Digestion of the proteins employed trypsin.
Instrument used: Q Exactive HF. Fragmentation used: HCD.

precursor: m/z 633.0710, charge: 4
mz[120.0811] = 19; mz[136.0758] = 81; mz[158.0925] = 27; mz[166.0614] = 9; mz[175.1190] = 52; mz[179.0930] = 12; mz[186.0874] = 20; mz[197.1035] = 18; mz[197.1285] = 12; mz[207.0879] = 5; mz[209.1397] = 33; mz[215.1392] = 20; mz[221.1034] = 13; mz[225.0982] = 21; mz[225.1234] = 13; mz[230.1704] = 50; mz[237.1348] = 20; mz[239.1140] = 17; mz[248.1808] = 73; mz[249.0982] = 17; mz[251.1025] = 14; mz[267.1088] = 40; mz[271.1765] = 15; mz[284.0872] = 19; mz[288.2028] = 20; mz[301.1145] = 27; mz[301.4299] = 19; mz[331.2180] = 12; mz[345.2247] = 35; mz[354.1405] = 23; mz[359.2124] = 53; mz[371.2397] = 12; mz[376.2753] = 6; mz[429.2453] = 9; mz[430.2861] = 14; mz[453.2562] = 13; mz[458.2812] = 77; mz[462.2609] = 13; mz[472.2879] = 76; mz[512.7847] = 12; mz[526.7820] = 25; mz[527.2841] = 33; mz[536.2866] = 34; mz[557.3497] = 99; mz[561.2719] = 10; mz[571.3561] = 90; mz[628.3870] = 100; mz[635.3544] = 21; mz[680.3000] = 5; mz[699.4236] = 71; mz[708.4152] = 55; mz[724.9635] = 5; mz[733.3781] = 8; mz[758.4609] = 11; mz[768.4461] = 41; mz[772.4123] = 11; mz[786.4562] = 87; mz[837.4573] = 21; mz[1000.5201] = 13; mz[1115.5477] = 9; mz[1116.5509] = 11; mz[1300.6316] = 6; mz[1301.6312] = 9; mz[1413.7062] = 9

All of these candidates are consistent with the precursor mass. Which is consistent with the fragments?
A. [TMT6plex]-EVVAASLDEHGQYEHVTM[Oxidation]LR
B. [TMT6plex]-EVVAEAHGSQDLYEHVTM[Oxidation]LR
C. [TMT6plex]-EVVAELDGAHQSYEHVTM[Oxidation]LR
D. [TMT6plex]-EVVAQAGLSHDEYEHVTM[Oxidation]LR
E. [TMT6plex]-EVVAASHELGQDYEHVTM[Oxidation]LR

Answer: E ([TMT6plex]-EVVAASHELGQDYEHVTM[Oxidation]LR). b and y ions with a match: 12 for A, 10 for B, 10 for C, 10 for D and 14 for E.

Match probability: 99%
Annotation: 175.12 y1 +R; 288.20 y2 +L; 536.29 y4 +TM[Oxidation]; 635.35 y5 +V; 772.41 y6 +H; 359.21 b1 +[TMT6plex]-E; 458.28 b2 +V; 557.35 b3 +V; 628.39 b4 +A; 699.42 b5 +A; 786.46 b6 +S; 462.26 b7(2+) +H; 526.78 b8(2+) +E; 733.38 b12(2+); 158.09 y1-NH3; 271.18 y2-NH3; 371.24 y3-CH4SO; 472.29 y4-CH4SO; 571.36 y5-CH4SO; 708.42 y6-CH4SO; 837.46 y7-CH4SO; 1000.52 y8-CH4SO; 1115.55 y9-CH4SO; 1300.63 y11-CH4SO; 1413.71 y12-CH4SO; 768.45 b6-H2O; 453.26 b7-H2O(2+); 331.22 a1; 430.29 a2; 758.46 a6; 186.09 GQ internal; 197.10 SH-CO internal; 207.09 SH-H2O internal; 209.14 HV-CO internal; 225.10 SH internal; 237.13 HV internal; 239.11 HE-CO internal; 249.10 HE-H2O internal; 267.11 HE internal; 301.11 GQD internal; 354.14 SHE internal; 136.08 imm. Y; 230.17 tag ion; 527.28 b8(2+)+i; 1116.55 y9-CH4SO+i; 1301.63 y11-CH4SO+i